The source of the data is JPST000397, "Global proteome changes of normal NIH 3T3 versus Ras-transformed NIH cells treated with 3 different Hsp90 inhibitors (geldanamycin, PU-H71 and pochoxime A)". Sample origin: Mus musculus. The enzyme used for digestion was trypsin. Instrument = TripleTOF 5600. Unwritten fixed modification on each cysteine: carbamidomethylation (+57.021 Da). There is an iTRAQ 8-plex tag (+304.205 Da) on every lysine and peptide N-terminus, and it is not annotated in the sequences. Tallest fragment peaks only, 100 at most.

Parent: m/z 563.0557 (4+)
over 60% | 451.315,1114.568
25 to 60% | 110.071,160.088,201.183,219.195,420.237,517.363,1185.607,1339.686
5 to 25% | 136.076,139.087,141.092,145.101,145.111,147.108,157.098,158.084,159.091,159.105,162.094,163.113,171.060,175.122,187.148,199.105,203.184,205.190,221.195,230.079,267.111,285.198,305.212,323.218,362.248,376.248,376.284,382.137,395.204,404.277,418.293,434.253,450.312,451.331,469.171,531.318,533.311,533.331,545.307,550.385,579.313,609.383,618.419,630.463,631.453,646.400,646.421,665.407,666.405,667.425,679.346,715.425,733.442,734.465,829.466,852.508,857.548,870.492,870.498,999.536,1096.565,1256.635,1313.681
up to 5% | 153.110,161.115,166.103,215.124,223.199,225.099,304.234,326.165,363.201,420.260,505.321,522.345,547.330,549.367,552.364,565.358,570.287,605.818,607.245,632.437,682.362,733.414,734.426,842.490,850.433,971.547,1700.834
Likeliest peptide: DLLSHEDAATLNDVK 0.99
Error: -9.9 ppm
Source protein: Calcium uniporter protein, mitochondrial (Mcu, Q3UMR5)
Residues: 165-179
Species: Mus musculus
Precursor neutral mass: 2248.194 Da
Identified fragments: 110.071 (imm. H) | 225.099 (internal SH) | 305.212 (intact tag) | 382.137 (internal HED) | 420.237 (b(1)) | 451.315 (y(1)) | 505.321 (a(2)) | 533.331 (b(2)) | 550.385 (y(2)) | 618.419 (a(3)) | 646.400 (b(3)) | 665.407 (y(3)) | 679.346 (b(10)++) | 715.425 (b(4)-H2O) | 733.442 (b(4)) | 850.433 (b(13)++) | 870.498 (b(5)) | 971.547 (a(6)) | 999.536 (b(6)) | 1096.565 (b(7)-H2O) | 1114.568 (b(7)) | 1185.607 (b(8)) | 1256.635 (b(9)) | 1339.686 (b(10)-H2O)